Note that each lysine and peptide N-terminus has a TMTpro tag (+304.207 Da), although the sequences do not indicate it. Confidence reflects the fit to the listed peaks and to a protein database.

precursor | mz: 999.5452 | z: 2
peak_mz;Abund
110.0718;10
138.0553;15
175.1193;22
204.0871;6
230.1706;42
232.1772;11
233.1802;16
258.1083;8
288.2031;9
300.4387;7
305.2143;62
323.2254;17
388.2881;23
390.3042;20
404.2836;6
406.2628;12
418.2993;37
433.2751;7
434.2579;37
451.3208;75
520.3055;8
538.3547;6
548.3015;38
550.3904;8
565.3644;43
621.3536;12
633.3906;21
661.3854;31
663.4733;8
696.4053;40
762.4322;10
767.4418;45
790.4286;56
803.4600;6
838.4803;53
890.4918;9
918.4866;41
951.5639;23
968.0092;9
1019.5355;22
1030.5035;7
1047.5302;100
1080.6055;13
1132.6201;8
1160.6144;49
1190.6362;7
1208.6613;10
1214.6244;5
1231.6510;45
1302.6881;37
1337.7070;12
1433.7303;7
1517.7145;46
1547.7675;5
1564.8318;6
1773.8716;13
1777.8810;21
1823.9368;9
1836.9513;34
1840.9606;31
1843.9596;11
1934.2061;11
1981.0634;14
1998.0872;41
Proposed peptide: ENLEQEIAAMNK (prob. 0.99)
Mods: only the fixed ones
Formula: C73[13C]14H146N18[15N]4O28S
Theoretical neutral mass: 1997.0749 Da
Error: +0.5 ppm
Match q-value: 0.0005
Organism: Homo sapiens
Measured neutral mass: 1997.076 Da
Assigned peaks: 258.1083 EQ internal, 305.2143 intact tag, 406.2628 a1, 434.2579 b1, 451.3208 y1, 520.3055 a2, 548.3015 b2, 565.3644 y2, 633.3906 a3, 661.3854 b3, 696.4053 y3, 762.4322 a4, 767.4418 y4, 790.4286 b4, 838.4803 y5, 890.4918 a5, 918.4866 b5, 951.5639 y6, 1019.5355 a6, 1030.5035 b6-NH3, 1047.5302 b6, 1080.6055 y7, 1132.6201 a7, 1160.6144 b7, 1208.6613 y8, 1214.6244 b8-NH3, 1231.6510 b8, 1302.6881 b9, 1337.7070 y9, 1433.7303 b10, 1547.7675 b11, 1564.8318 y11, 1998.0872 parent

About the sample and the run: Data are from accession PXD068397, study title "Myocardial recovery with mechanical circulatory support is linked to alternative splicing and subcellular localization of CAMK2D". The sample was prepared from Homo sapiens. Digestion of the proteins employed trypsin. The mass spectrometer was Q Exactive HF-X. Multiply charged fragments may be listed at their singly charged m/z, since the data were charge-deconvoluted.